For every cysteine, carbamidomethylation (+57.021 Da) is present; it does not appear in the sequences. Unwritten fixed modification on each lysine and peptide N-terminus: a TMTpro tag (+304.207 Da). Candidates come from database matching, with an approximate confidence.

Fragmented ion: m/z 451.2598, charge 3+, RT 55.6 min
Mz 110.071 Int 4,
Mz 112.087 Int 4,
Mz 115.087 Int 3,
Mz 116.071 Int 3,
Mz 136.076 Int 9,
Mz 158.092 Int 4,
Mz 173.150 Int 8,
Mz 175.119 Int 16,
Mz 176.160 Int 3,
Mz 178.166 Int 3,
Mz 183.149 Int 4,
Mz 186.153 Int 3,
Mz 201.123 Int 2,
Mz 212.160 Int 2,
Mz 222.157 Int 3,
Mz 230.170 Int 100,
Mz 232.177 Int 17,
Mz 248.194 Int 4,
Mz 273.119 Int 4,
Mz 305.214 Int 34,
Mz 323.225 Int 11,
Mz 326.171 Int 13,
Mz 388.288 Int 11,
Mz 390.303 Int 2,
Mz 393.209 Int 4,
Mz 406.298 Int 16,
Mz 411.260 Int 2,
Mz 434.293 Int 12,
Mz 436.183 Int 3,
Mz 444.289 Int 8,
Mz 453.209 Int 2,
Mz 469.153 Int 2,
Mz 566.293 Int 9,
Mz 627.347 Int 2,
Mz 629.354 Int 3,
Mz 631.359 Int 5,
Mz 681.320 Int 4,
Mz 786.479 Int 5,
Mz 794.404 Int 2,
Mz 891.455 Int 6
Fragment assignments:
y1: 175.119
y3: 453.209
y4: 566.293
y5: 681.320
y6: 794.404
y7: 891.455
b4: 786.479
y1-NH3: 158.092
y2-NH3: 273.119
y3-NH3: 436.183
imm R-NH3: 112.087
imm Y: 136.076
whole tag: 305.214
Best hit: RPLDIYDR
Conf.: very high
Other candidates: none found
Mods: only the fixed ones
Elemental formula: C54[13C]7H99N15[15N]2O17
Monoisotopic mass: 1350.7580 Da
Mass error: -0.3 ppm
Share of listed intensity explained: 29%
Cleavages seen: 6 of 7
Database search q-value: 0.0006
Protein match: YLP motif-containing protein 1 (Ylpm1, D3YWX2)
Protein's organism: Mus musculus
Neutral mass: 1350.758 Da
Stretches of unproven order: Y6-D7

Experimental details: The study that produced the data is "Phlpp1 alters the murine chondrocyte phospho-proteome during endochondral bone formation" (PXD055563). In terms of species, the sample is from Mus musculus. Conditions of this sample: material: chondrocytes; extract: total protein (unenriched); fraction: 01. The digestion used trypsin. The data come from Orbitrap Fusion Lumos.